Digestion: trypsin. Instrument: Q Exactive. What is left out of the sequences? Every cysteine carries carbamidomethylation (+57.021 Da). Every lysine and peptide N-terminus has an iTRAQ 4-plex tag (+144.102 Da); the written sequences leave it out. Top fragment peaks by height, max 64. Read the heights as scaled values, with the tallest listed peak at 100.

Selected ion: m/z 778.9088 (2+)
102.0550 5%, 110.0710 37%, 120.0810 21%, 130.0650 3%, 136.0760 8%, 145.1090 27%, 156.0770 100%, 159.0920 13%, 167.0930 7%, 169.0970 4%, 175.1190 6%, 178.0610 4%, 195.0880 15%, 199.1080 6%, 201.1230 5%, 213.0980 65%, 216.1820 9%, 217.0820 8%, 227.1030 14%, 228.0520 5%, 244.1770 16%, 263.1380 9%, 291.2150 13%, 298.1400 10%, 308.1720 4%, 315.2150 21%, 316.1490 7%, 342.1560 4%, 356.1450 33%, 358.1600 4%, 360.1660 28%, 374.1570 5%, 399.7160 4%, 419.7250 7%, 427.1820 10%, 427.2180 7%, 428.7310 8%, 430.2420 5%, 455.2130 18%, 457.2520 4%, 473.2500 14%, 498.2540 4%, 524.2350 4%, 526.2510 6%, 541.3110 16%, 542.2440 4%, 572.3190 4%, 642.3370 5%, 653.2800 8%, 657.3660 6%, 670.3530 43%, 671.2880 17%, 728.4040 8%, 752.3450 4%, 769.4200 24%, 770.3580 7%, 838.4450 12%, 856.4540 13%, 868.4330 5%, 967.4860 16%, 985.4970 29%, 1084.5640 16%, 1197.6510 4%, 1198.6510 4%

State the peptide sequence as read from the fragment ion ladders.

The precursor has m/z 778.9088 and charge 2+, which gives a neutral mass of 1555.803 Da.

For the y series, read from the C-terminus and start from water plus a proton (19.018):
y1 156.0770: +137.0592 = H
y2 213.0980: +57.0210 = G
y3 360.1660: +147.0680 = F
y4 473.2500: +113.0840 = L/I
y5 572.3190: +99.0690 = V
Gap from the last y ion to MH+: 984.49 = a gap (residues unknown)

Take a proton (1.007) as the start and read the b series from the N-terminus:
b1 244.1770: +243.1697 = V with the terminal +144.10
b2 315.2150: +71.0380 = A
b4 541.3110: +226.0960 = a gap, perhaps E + P
b5 670.3530: +129.0420 = E
b6 769.4200: +99.0670 = V
b7 856.4540: +87.0340 = S
b8 985.4970: +129.0430 = E
b9 1084.5640: +99.0670 = V
b10 1197.6510: +113.0870 = L/I
From the final b ion to the whole peptide (MH+ minus water): 341.15 = a gap (residues unknown)

Sequence with mass gaps: VA[226.0960 Da]EVSEVLFGH. L is written for L/I.

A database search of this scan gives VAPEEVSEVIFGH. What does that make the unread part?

226.0960 = PE (calculated 226.095)
Total: 1555.800 Da calculated, 1555.803 Da from the precursor.

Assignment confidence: 0.99
Matched peaks: 102.06 is E immonium | 110.07 is H immonium | 120.08 is F immonium | 145.11 is whole tag | 156.08 is y1 | 169.10 is int(AP) | 195.09 is y2-H2O | 199.11 is int(PE-CO) | 213.10 is y2 | 216.18 is a1 | 217.08 is int(SE) | 227.10 is int(PE) | 244.18 is b1 | 298.14 is int(APE) | 315.22 is b2 | 316.15 is int(EVS) | 342.16 is y3-H2O | 356.15 is int(PEE) | 358.16 is int(EEV) | 360.17 is y3 | 427.18 is int(APEE) | 455.21 is int(PEEV) | 473.25 is y4 | 541.31 is b4 | 542.24 is int(PEEVS) | 572.32 is y5 | 670.35 is b5 | 671.29 is int(PEEVSE) | 769.42 is b6 | 838.45 is b7-H2O | 856.45 is b7 | 967.49 is b8-H2O | 985.50 is b8 | 1084.56 is b9 | 1197.65 is b10 | 1198.65 is b10 isotope